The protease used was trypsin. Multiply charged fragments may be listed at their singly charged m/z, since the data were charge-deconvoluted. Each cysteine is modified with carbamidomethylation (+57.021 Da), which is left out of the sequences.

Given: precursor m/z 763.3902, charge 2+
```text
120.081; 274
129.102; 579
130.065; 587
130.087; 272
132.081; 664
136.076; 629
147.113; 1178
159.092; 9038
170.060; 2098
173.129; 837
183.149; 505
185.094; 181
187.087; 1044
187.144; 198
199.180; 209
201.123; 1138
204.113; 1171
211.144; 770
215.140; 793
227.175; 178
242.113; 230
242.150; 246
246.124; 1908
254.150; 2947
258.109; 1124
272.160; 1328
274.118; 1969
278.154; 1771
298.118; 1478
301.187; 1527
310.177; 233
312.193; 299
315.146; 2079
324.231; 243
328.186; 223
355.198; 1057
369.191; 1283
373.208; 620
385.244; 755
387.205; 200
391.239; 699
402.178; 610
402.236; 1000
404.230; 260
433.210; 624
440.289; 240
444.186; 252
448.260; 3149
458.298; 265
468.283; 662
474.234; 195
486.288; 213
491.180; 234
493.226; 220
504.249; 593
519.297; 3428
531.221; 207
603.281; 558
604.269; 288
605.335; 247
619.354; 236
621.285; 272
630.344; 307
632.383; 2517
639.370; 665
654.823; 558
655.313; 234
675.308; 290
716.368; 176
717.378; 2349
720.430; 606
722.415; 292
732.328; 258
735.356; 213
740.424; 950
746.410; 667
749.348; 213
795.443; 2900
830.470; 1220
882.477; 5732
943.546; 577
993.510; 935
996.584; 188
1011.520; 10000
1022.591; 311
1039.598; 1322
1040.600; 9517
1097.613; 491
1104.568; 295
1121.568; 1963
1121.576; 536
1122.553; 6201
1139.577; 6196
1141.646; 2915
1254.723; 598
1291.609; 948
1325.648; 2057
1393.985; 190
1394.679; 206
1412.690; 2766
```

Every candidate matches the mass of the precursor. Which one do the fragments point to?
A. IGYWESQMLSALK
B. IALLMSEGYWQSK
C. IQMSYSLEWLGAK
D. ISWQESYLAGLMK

ISWQESYLAGLMK, listed as D. b and y ions with a match: 2 for A, 2 for B, 3 for C and 14 for D.

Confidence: high
Assigned peaks:
mz,ion
129.102,y1-H2O
130.087,y1-NH3
136.076,immonium Y
147.113,y1
159.092,immonium W
173.129,a2
201.123,b2
242.150,internal LAG
246.124,internal SW-CO
258.109,internal QE
274.118,internal SW
278.154,y2
315.146,internal WQ
369.191,b3-H2O
387.205,b3
391.239,y3
402.178,internal SWQ
444.186,internal WQE
448.260,y4
519.297,y5
531.221,internal SWQE
632.383,y6
654.823,y11-NH3++
795.443,y7
882.477,y8
993.510,y9-H2O
1011.520,y9
1121.568,y10-H2O
1122.553,y10-NH3
1139.577,y10
1325.648,y11
1394.679,y12-H2O
1412.690,y12